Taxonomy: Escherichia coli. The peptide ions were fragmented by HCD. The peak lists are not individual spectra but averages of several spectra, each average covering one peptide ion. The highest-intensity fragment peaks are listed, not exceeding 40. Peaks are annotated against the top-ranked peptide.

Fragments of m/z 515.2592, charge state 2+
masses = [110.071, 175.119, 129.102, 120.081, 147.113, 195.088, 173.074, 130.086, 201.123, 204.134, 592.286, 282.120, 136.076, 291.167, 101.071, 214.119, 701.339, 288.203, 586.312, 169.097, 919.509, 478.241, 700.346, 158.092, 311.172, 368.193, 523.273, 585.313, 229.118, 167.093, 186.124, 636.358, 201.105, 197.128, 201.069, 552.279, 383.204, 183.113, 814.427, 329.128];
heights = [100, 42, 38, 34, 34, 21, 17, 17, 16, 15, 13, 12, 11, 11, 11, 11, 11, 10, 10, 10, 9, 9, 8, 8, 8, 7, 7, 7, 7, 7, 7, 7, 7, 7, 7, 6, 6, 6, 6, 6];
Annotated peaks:
147.113	y1
204.134	y2
291.167	y3
552.279	y5
195.088	b2
282.120	b3
478.241	b5
592.286	b6
129.102	y1-H2O
130.086	y1-NH3
186.124	y2-H2O
167.093	a2
197.128	int PV
214.119	int VN
311.172	int PVN
110.071	imm. H
120.081	imm. F
Proposed peptides: {"HGSPVNFSGK": "near certain, 99%"}
PTMs: none
Explained intensity: 60%
Cleavages seen: 7 of 9